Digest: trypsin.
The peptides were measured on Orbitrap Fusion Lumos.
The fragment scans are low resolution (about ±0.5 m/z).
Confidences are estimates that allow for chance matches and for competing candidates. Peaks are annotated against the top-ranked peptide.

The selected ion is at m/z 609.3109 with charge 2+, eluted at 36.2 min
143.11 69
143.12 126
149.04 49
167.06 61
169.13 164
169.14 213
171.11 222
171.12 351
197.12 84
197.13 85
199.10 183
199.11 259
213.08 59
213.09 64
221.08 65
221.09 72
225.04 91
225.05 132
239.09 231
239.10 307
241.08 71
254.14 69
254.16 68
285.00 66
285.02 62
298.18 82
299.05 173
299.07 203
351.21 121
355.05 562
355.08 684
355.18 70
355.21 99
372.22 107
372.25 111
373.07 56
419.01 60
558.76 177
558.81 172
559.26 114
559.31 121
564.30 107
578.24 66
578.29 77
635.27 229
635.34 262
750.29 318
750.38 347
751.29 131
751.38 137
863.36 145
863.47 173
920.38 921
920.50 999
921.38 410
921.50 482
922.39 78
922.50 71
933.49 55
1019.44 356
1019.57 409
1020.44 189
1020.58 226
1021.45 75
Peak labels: 564.30 y5; 635.34 y6 +A; 750.38 y7 +D; 863.47 y8 +L; 920.50 y9 +G; 1019.57 y10 +V; 558.76 y11(2+) +P; 199.11 b2 +TP; 298.18 b3 +V; 355.08 b4 +G; 171.12 a2; 751.29 y7 iso1; 921.38 y9 iso1; 1020.44 y10 iso1
Best hit: TPVGLDANTSSR (almost certain)
Formula: C49H84N16O20
Calculated monoisotopic mass: 1216.6048 Da
Share of listed intensity explained: 37%
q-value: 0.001